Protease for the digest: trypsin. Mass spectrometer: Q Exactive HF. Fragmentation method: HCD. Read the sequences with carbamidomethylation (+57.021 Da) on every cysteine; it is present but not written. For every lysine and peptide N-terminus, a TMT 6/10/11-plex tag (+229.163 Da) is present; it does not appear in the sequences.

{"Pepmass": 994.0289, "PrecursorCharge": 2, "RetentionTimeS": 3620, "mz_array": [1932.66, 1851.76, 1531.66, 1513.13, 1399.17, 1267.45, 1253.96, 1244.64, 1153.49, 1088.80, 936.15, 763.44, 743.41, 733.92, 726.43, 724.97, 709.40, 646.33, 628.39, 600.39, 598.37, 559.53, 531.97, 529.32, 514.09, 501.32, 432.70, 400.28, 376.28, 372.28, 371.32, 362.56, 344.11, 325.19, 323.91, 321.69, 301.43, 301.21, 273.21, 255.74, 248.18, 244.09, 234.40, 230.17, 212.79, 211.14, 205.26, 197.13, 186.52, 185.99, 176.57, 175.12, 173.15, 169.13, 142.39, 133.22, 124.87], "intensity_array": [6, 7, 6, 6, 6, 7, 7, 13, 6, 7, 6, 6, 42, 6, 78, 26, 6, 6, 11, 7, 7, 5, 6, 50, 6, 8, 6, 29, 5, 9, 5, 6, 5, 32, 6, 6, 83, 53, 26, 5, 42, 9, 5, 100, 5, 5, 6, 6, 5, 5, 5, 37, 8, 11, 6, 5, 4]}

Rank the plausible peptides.
1. AVEVDQQFDGAPVQVR: secure

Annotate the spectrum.
169.13 → int PV-CO
175.12 → y1
197.13 → int PV
230.17 → intact tag
244.09 → int DQ
273.21 → a1
301.21 → b1
325.19 → int PVQ
372.28 → a2
400.28 → b2
529.32 → b3
598.37 → y5
600.39 → a4
628.39 → b4
709.40 → y7-NH3
726.43 → y7
743.41 → b5
1244.64 → y11

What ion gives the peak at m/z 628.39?
Identity of m/z 628.39: b4 - the first 4 residues (AVEV), charge 1+.